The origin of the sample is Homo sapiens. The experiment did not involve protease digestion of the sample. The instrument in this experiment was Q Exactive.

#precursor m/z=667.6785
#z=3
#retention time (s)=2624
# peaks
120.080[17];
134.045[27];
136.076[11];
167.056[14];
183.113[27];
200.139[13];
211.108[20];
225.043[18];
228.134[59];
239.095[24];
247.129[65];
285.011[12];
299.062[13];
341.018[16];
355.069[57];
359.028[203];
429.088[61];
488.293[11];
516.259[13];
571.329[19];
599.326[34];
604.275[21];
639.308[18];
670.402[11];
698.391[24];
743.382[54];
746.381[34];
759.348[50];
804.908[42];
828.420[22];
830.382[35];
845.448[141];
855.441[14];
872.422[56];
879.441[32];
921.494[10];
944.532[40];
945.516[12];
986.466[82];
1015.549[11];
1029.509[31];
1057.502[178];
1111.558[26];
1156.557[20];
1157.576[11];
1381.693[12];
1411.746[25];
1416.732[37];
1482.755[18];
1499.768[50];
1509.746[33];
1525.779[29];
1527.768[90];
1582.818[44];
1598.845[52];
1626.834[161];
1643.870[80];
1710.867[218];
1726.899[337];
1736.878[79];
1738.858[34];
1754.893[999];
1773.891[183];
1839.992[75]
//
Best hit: LNPRFDENAVVRNTQID, very high
Share of listed intensity explained: 64%
Protein: Galectin-9 (LGALS9, O00182)
Organism: Homo sapiens
Measured neutral mass: 2000.014 Da
Fragment assignments: 134.05 = y1, 247.13 = y2, 746.38 = y6, 845.45 = y7, 1015.55 = y9, 1773.89 = y15, 228.13 = b2, 743.38 = b6, 872.42 = b7, 986.47 = b8, 1057.50 = b9, 1411.75 = b12, 1525.78 = b13, 1626.83 = b14, 1754.89 = b15, 828.42 = y7-NH3, 211.11 = b2-NH3, 804.91 = b14-H2O 2+, 1736.88 = b15-H2O, 200.14 = a2, 1029.51 = a9, 1598.85 = a14, 1726.90 = a15, 516.26 = internal PRFD, 120.08 = immonium F